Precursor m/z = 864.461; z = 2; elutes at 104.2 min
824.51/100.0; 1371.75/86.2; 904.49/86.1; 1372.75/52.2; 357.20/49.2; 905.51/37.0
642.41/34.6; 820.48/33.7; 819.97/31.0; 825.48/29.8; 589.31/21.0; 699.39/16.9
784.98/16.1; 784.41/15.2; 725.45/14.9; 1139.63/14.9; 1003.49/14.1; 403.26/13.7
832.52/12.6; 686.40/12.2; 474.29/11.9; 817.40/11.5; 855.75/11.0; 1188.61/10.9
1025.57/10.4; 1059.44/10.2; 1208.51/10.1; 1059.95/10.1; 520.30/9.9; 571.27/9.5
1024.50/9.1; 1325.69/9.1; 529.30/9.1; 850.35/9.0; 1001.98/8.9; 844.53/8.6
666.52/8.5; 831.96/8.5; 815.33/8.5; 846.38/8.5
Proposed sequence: LLAEIGQVPSEAYPVAA
Conf.: 90%
Modified residues: none
Theoretical neutral mass: 1726.9142 Da
Cleavages seen: 5 of 16
Protein match: Phosphofructokinase domain-containing protein (AB1Y20_004730, A0AB34IYD4)
Location: 410-426
Protein's organism: Prymnesium parvum
Residues the ladder does not order: L1-I5, G6-Q7, P9-A12, P14-A17
Annotation:
357.20	y4+
520.30	y5+ +Y
904.49	y9+
1003.49	y10+ +V
1188.61	y12+ +GQ
725.45	b7+
824.51	b8+ +V
1371.75	b13+
855.75	precursor-H2O++
825.48	b8+ 13C
905.51	y9+ 13C
1372.75	b13+ 13C

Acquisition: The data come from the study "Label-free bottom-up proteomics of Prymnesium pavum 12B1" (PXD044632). The sample was taken from Prymnesium parvum. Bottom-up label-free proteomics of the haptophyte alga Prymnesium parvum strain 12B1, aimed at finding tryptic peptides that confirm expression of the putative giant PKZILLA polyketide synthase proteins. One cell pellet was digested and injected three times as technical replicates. Conditions of this sample: strain: 12B1; material: lyophilized cell pellet; extract: tryptic peptides (urea/SDS lysate). The proteins were cleaved with trypsin. Instrument: Orbitrap Fusion (fragmentation by CID). Low-resolution MS/MS; allow 0.5 m/z on fragment masses.